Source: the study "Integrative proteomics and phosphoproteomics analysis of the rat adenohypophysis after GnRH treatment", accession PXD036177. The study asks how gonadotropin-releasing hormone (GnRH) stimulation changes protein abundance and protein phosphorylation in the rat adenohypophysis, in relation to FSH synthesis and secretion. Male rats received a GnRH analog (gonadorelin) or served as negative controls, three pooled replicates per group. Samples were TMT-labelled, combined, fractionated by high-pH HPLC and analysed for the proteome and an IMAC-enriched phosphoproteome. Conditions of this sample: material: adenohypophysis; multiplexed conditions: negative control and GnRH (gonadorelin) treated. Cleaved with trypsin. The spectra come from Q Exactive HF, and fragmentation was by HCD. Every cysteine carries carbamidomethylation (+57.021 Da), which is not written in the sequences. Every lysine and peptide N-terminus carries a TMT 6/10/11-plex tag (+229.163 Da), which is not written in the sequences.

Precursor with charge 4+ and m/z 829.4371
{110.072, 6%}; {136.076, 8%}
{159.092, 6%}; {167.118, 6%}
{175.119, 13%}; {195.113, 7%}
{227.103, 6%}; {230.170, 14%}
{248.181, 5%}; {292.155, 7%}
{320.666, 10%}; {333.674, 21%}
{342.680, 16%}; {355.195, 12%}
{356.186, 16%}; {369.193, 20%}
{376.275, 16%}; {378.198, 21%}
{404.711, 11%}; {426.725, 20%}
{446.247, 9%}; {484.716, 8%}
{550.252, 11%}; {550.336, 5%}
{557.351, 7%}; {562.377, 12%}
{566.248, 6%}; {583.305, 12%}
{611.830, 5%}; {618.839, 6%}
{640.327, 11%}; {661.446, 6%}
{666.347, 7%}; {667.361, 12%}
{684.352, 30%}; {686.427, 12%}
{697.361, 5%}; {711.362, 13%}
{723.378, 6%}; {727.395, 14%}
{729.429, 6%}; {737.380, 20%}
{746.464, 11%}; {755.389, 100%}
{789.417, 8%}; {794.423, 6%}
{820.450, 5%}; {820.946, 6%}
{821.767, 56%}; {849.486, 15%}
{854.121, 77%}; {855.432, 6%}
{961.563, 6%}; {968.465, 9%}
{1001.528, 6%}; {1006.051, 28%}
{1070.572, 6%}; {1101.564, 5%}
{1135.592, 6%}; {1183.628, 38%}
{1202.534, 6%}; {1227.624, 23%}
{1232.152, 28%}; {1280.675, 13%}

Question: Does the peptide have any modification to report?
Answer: No modification to report.

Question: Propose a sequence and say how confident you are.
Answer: SEHTAPPPEEPTDKIPEAEDLLGVER
Match confidence: 99%

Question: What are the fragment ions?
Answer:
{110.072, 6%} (immonium H); {136.076, 8%} (unknown)
{159.092, 6%} (unknown); {167.118, 6%} (internal PP-CO)
{175.119, 13%} (y1+); {195.113, 7%} (internal PP)
{227.103, 6%} (internal PE); {230.170, 14%} (intact tag)
{248.181, 5%} (unknown); {292.155, 7%} (b3++)
{320.666, 10%} (unknown); {333.674, 21%} (b4-H2O++)
{342.680, 16%} (b4++); {355.195, 12%} (unknown)
{356.186, 16%} (unknown); {369.193, 20%} (b5-H2O++)
{376.275, 16%} (unknown); {378.198, 21%} (b5++)
{404.711, 11%} (unknown); {426.725, 20%} (b6++)
{446.247, 9%} (b2+); {484.716, 8%} (unknown)
{550.252, 11%} (internal PPPEE); {550.336, 5%} (unknown)
{557.351, 7%} (unknown); {562.377, 12%} (unknown)
{566.248, 6%} (unknown); {583.305, 12%} (b3+)
{611.830, 5%} (unknown); {618.839, 6%} (unknown)
{640.327, 11%} (unknown); {661.446, 6%} (unknown)
{666.347, 7%} (b4-H2O+); {667.361, 12%} (unknown)
{684.352, 30%} (b4+); {686.427, 12%} (y6+)
{697.361, 5%} (unknown); {711.362, 13%} (unknown)
{723.378, 6%} (unknown); {727.395, 14%} (a5+)
{729.429, 6%} (unknown); {737.380, 20%} (b5-H2O+)
{746.464, 11%} (unknown); {755.389, 100%} (b5+)
{789.417, 8%} (y19+++); {794.423, 6%} (unknown)
{820.450, 5%} (unknown); {820.946, 6%} (unknown)
{821.767, 56%} (y20+++); {849.486, 15%} (y13++)
{854.121, 77%} (y21+++); {855.432, 6%} (unknown)
{961.563, 6%} (unknown); {968.465, 9%} (unknown)
{1001.528, 6%} (y9+); {1006.051, 28%} (y16++)
{1070.572, 6%} (y17++); {1101.564, 5%} (unknown)
{1135.592, 6%} (unknown); {1183.628, 38%} (y19++)
{1202.534, 6%} (unknown); {1227.624, 23%} (y11+)
{1232.152, 28%} (y20++); {1280.675, 13%} (y21++)
Probable co-eluting peptide: VLDYIQPPAQER [z=2] - 557.351 is b3+, 697.361 is y6+, 961.563 is b6+, 1101.564 is y9+